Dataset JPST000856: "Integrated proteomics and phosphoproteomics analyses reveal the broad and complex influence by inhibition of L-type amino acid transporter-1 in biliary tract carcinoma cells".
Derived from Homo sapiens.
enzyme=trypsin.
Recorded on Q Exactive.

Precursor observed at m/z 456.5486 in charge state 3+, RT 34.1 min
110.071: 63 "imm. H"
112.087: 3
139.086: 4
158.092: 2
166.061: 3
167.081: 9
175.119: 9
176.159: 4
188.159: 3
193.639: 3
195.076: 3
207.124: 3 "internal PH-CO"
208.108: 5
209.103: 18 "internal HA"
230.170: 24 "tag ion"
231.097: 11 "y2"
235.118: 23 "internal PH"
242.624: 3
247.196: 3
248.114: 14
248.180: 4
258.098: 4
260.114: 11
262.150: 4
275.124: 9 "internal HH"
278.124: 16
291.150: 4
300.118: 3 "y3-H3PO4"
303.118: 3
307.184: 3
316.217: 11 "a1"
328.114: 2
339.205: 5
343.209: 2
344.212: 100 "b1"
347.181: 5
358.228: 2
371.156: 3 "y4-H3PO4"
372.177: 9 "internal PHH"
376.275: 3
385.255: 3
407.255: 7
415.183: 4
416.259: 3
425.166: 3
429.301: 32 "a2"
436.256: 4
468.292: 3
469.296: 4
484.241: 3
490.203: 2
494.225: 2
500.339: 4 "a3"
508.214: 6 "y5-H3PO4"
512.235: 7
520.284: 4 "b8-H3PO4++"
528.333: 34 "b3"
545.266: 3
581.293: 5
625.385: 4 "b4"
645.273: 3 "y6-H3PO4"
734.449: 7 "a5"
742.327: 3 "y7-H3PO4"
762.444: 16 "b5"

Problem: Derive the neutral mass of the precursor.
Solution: The m/z less the proton mass (1.00728), all multiplied by 3, is 1366.624 Da.

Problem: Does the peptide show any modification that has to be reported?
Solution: The answer is yes: a TMT 6/10/11-plex tag on the N-terminus and phosphorylation on S8.

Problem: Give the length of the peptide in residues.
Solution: Residue count: 10.

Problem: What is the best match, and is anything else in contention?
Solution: (tmt)-NLAPHHAS(ph)PD
Chance of being right: 99%
Alternatives: none found